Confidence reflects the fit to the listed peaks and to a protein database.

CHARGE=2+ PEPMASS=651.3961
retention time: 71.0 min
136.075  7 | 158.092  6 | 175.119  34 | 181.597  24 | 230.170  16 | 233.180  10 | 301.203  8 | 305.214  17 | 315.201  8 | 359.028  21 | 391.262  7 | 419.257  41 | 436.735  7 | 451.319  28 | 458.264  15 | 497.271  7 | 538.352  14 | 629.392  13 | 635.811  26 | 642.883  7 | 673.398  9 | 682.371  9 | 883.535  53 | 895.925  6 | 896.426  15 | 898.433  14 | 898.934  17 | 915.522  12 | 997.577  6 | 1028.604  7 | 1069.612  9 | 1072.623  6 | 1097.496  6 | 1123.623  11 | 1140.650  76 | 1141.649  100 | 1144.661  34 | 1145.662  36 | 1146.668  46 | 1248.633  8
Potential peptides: {"(+304.21)-NPITNALVR": "firm"}
Calculated monoisotopic mass: 1300.7788 Da
Error: -0.9 ppm
Share of listed intensity explained: 27%
From protein: N-fatty-acyl-amino acid synthase/hydrolase PM20D1 (Pm20d1, Q8C165)
Species: Mus musculus
Stretches of unproven order: P2-I3, T4-A6
What each peak is:
| m/z | ion |
|---|---|
| 175.119 | y_1 |
| 673.398 | y_6 |
| 883.535 | y_8 |
| 419.257 | b_1 |
| 629.392 | b_3 |
| 915.522 | b_6 |
| 1028.604 | b_7 |
| 158.092 | y_1-17 |
| 391.262 | a_1 |
| 642.883 | parent-17(2+) |
| 497.271 | PITNA internal |
| 305.214 | tag ion |

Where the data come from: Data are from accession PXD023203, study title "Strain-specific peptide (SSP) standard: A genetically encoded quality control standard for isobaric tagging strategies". Source organism: Mus musculus. A TMTpro 16-plex reference sample built from liver proteomes of eight genetically divergent mouse strains serves as a standard to measure reporter-ion interference, using peptides carrying strain-specific missense variants. The same mixed standard was injected in triplicate with three acquisition methods (high-resolution MS2, SPS-MS3, real-time-search MS3), each with and without FAIMS ion mobility. Sample details: material: liver; mixed channels: liver from 8 mouse strains (129S1/SvImJ, A/J, C57BL/6J, CAST/EiJ, NOD/ShiLtJ, NZO/HlLtJ, PWK/PhJ, WSB/EiJ). Proteins were proteolysed with trypsin. Instrument: Orbitrap Eclipse (fragmentation by HCD).